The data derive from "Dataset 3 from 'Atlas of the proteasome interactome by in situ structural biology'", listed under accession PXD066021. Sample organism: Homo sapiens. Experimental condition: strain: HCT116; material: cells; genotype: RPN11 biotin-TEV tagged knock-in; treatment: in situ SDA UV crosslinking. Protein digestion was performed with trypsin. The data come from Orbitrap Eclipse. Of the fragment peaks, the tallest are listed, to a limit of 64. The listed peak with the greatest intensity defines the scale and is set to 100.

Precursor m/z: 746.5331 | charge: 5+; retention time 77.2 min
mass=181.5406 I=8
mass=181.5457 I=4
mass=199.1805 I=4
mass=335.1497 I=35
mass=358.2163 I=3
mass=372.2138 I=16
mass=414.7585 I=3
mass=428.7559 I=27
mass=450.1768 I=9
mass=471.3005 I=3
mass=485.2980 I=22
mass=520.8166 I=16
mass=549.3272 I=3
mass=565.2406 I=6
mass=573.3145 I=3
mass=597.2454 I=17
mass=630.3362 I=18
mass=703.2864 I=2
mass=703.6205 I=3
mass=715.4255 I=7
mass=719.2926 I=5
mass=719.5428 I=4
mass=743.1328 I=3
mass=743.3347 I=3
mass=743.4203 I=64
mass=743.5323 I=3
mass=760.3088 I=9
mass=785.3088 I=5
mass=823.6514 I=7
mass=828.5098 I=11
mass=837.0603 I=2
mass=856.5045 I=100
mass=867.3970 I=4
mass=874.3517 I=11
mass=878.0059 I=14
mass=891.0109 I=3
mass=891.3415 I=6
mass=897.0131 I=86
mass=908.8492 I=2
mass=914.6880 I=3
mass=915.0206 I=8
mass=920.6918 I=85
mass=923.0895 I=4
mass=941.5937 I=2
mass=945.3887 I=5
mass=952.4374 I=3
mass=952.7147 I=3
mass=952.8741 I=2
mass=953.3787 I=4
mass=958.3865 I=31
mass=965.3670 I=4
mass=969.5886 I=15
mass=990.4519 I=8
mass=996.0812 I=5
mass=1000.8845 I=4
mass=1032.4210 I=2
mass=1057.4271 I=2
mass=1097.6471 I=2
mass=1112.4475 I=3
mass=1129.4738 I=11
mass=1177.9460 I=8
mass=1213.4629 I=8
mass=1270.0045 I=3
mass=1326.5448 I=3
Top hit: unknown